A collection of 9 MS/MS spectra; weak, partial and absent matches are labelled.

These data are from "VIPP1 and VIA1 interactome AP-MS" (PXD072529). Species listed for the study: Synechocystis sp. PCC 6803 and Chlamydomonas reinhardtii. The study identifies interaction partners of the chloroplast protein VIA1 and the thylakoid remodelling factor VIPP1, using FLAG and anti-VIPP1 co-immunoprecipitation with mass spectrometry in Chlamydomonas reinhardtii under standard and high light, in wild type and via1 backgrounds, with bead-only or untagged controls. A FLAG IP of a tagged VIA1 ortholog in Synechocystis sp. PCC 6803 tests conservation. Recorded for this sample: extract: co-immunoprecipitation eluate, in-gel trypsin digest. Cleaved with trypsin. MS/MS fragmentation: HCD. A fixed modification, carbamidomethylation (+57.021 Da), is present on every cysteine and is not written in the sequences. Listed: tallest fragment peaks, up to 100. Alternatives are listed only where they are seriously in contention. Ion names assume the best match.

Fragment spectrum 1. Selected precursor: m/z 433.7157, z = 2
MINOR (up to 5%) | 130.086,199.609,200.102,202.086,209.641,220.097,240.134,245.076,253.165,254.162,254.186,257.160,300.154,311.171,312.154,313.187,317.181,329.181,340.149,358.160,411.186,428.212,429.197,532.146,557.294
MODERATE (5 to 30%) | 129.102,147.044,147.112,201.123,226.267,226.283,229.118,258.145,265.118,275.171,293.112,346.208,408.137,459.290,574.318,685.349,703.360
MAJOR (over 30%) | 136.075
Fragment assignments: no assignments
Leading candidate: unidentified

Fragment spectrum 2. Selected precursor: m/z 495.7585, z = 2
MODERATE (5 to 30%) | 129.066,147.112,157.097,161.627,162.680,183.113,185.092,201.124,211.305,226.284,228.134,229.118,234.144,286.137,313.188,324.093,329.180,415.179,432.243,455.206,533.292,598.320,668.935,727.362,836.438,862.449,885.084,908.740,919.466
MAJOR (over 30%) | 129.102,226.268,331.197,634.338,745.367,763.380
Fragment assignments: no assignments
Leading candidate: none found

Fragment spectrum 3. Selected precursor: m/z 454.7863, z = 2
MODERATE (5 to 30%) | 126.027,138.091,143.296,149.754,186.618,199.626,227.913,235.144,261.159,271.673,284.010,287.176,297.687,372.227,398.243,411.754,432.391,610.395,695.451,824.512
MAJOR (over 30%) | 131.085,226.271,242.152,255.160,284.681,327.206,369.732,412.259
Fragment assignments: no assignments
Leading candidate: not identified

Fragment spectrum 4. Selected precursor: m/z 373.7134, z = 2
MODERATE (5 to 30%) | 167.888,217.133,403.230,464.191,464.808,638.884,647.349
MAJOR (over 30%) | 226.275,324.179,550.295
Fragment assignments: y5+ (550.295); y6+ (647.349); y6++ (324.179)
Leading candidate: VPANAFK
Estimated confidence: favoured, 70%
Alternative assignments: nothing close

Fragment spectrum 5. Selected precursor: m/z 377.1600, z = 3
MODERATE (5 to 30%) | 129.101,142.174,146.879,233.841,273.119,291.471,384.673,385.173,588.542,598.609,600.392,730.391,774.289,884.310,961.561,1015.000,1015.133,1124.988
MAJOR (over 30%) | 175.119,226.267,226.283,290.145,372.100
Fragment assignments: no assignments
Leading candidate: no reliable match

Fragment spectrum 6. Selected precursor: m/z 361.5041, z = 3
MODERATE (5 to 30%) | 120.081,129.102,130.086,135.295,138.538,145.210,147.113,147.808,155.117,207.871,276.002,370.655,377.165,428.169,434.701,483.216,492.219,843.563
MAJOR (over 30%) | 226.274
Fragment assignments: no assignments
Leading candidate: none found

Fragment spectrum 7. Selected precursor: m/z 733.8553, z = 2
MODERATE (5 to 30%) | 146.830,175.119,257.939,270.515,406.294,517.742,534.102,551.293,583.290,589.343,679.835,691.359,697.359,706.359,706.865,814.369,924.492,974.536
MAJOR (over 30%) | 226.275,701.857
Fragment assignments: no assignments
Leading candidate: no confident match

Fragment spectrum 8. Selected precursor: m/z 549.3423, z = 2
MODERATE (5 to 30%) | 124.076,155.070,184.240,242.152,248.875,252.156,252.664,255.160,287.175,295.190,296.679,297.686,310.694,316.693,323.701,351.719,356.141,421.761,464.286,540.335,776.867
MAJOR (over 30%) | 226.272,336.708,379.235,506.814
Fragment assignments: no assignments
Leading candidate: none found

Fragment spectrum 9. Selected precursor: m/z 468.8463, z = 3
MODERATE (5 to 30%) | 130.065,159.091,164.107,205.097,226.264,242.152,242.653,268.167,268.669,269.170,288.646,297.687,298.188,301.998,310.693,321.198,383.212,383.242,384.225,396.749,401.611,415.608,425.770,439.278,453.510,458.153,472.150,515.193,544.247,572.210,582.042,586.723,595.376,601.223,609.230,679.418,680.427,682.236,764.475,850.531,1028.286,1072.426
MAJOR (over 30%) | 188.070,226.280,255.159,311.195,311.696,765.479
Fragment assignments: no assignments
Leading candidate: unassigned